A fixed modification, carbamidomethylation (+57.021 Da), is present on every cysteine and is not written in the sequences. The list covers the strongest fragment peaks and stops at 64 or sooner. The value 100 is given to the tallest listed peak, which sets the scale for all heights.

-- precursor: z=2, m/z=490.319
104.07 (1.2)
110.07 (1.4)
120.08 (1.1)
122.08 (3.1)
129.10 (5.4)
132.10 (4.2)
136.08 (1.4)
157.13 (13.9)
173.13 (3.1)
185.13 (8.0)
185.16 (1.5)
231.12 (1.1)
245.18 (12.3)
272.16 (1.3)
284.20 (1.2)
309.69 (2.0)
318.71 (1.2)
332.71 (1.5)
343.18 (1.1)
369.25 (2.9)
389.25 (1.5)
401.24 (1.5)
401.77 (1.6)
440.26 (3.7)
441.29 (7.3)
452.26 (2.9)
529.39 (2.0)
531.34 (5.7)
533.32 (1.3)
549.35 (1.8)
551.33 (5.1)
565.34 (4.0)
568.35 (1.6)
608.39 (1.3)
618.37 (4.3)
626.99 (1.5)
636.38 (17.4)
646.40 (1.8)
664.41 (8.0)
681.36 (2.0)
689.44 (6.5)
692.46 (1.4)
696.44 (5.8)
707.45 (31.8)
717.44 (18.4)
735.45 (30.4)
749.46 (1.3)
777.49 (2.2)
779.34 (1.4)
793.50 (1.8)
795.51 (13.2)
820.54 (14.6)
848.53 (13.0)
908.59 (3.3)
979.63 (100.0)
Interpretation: ALVKHSVLL
Conf.: high, 99%
Formula: C46H82N12O11
Bond coverage: 8 of 8
Source protein: Wee1-like protein kinase (WEE1, P30291)
Neutral mass: 978.623 Da
Residues whose order the peaks leave open: none
Interpreted peaks: Imm-H at 110.07 | y1 at 132.10 | a2 at 157.13 | b2 at 185.13 | y2 at 245.18 | b3 at 284.20 | b6-H2O 2+ at 309.69 | y7-H2O 2+ at 389.25 | int(VKHS) at 452.26 | b5-H2O at 531.34 | b5 at 549.35 | y5 at 568.35 | a6 at 608.39 | b6-H2O at 618.37 | b6 at 636.38 | y6 at 696.44 | a7 at 707.45 | b7-H2O at 717.44 | b7 at 735.45 | y7-H2O at 777.49 | y7 at 795.51 | a8 at 820.54 | b8 at 848.53 | y8 at 908.59 | precursor at 979.63

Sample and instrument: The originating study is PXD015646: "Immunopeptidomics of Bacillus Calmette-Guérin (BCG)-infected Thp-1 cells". Experimental condition: organism: Homo sapiens infected with Mycobacterium bovis BCG; strain: THP-1; material: macrophage-like cells (PMA-differentiated); treatment: infection with BCG-GFP; extract: HLA class I-bound peptides (W6/32 immunoprecipitation); fraction: pooled odd HPLC fractions. Was there a digestion step? No, the peptides were measured without protease treatment. Analysis was carried out on Orbitrap Fusion Lumos.